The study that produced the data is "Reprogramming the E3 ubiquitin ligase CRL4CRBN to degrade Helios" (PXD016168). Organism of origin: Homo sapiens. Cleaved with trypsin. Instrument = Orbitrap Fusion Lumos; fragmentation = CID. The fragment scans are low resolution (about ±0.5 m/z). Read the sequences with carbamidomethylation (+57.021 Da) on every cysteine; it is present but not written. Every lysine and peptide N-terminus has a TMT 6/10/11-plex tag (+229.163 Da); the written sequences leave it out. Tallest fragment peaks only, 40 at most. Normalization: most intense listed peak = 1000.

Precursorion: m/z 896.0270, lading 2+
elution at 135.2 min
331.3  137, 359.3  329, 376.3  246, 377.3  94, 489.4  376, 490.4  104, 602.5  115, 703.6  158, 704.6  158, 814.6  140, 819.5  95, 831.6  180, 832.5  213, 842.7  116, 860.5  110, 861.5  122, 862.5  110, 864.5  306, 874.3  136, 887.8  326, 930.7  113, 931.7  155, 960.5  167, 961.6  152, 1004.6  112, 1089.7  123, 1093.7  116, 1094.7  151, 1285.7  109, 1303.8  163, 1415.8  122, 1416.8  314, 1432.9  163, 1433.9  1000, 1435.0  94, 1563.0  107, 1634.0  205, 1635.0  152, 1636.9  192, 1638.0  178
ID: EPNQYVQTILK [near certain]
Modifications: only the fixed ones
Theoretical neutral mass: 1790.0344 Da
Intensity explained: 36%
Bond coverage: 8 of 10
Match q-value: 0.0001
Source protein: Ral GTPase-activating protein subunit beta (RALGAPB, Q86X10)
Location: 111-121
Measured neutral mass: 1790.039 Da
Order taken from the database: P2-Q4
Labelled peaks:
331.3 → a(1)
359.3 → b(1)
376.3 → y(1)
489.4 → y(2)
490.4 → y(2) 13C
602.5 → y(3)
703.6 → y(4)
814.6 → y(5)-NH3
831.6 → y(5)
861.5 → b(5)
930.7 → y(6)
960.5 → b(6)
1093.7 → y(7)
1285.7 → b(9)-NH3
1415.8 → b(10)
1432.9 → y(10)